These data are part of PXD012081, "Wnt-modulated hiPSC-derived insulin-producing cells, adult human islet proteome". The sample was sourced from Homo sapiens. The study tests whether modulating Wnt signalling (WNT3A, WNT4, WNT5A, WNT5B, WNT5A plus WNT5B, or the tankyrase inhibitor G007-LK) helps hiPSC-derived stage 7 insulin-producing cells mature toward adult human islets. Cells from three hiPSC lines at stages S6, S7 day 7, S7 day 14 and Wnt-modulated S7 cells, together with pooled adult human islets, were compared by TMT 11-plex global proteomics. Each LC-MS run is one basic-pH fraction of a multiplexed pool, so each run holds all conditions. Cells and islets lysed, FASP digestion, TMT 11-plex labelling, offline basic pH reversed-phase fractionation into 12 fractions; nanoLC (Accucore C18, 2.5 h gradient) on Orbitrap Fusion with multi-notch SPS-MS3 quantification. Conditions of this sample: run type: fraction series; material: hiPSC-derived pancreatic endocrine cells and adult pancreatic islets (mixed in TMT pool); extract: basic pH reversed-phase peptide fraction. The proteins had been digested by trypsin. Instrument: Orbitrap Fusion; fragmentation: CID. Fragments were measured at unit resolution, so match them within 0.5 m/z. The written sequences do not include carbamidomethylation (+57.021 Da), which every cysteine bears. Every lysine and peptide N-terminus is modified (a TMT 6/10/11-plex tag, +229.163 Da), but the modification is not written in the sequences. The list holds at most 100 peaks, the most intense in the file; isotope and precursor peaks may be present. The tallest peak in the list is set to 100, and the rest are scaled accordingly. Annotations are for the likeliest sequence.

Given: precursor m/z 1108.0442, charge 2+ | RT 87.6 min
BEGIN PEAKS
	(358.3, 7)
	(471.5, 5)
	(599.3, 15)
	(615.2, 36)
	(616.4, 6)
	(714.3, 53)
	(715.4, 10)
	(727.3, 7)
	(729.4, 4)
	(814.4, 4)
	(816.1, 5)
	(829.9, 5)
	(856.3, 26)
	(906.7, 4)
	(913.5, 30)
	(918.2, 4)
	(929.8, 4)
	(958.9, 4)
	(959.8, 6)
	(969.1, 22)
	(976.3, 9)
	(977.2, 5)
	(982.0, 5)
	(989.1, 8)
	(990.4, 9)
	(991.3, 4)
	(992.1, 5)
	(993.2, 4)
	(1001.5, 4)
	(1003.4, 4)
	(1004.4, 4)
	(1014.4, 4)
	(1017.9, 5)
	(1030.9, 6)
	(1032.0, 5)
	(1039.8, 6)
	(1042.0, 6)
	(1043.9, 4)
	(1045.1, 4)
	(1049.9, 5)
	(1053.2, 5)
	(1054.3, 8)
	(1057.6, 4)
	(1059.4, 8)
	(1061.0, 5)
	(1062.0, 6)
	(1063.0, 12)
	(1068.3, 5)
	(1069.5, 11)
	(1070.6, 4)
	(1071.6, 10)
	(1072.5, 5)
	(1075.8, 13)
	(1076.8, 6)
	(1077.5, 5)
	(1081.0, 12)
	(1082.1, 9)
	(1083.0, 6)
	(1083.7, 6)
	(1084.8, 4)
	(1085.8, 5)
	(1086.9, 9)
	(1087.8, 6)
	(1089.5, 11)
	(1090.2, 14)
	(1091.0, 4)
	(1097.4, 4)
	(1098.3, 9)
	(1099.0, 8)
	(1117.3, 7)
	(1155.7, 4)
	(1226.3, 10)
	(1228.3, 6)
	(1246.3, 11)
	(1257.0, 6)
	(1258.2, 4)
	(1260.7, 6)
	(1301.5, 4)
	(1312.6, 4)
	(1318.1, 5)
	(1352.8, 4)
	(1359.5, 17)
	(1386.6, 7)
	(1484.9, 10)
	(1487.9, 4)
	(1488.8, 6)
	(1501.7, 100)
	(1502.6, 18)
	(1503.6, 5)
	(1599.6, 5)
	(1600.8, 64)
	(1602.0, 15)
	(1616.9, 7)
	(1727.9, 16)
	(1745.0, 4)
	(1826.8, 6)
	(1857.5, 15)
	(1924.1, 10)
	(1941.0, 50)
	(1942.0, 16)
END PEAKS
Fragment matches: y5 = 615.2 | y6 = 714.3 | y9 = 1117.3 | y10 = 1246.3 | y11 = 1359.5 | y15 = 1857.5 | b1 = 358.3 | b3 = 599.3 | b4 = 727.3 | b5 = 856.3 | b7 = 1098.3 | b9 = 1386.6 | b10 = 1501.7 | b11 = 1600.8 | b13 = 1826.8 | y10-H2O = 1228.3 | y13-NH3 = 1599.6 | precursor-H2O++ = 1099.0 | y6 iso1 = 715.4 | b10 iso1 = 1502.6 | b11 iso1 = 1602.0
Ranked matches:
1) QIQQELEQCDVPEDVR - 0.99
Modifications: only the fixed ones
Elemental formula: C89[13C]4H152N25[15N]O34S
Calculated monoisotopic mass: 2214.0790 Da
Precursor mass error: -2.3 ppm
Share of listed intensity explained: 43%
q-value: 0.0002